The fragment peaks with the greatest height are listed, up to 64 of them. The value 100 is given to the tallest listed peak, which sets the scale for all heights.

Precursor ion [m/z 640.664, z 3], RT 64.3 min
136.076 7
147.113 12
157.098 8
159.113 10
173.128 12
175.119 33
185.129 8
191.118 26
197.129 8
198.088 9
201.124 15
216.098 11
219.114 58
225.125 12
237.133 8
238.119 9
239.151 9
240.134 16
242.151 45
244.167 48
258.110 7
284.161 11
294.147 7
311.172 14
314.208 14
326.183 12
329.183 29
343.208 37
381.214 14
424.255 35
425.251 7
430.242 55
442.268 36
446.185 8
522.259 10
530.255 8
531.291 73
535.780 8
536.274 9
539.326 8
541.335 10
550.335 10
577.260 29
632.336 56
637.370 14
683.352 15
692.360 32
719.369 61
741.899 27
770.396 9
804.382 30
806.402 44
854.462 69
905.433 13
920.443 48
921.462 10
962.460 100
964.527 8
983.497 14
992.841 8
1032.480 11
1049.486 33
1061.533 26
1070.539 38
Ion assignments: int SL-CO (173.128), y1 (175.119), int QS-H2O (198.088), int SL (201.124), int QS (216.098), b2-NH3 (225.125), b2 (242.151), int QE (258.110), b3-H2O (311.172), int SLL (314.208), y3-NH3 (326.183), b3 (329.183), y3 (343.208), b4-H2O (424.255), y4 (430.242), b4 (442.268), y5 (531.291), y6 (632.336), y7 (719.369), y8 (806.402), b8-NH3 (854.462), y9 (920.443), b9-NH3 (983.497), y10 (1049.486)
Shortlist: {"LQSLLTSQENSSTTSPAR": 0.99}
Calculated mass: 1918.9596 Da
Intensity explained: 52%
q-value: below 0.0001
Protein match: Complement component receptor 1-like protein (Cr1l, Q64735)
Protein positions: 458-475
Organism: Mus musculus
Stretches of unproven order: L1-Q2, L5-Q8, P16-A17

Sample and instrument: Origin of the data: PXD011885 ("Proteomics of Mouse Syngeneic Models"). Species of origin: Mus musculus. The sample: strain: A20; tumor type: B cell lymphoma; extract: membrane-enriched fraction. Cleavage enzyme: trypsin. Mass spectrometer Q Exactive, fragmentation HCD.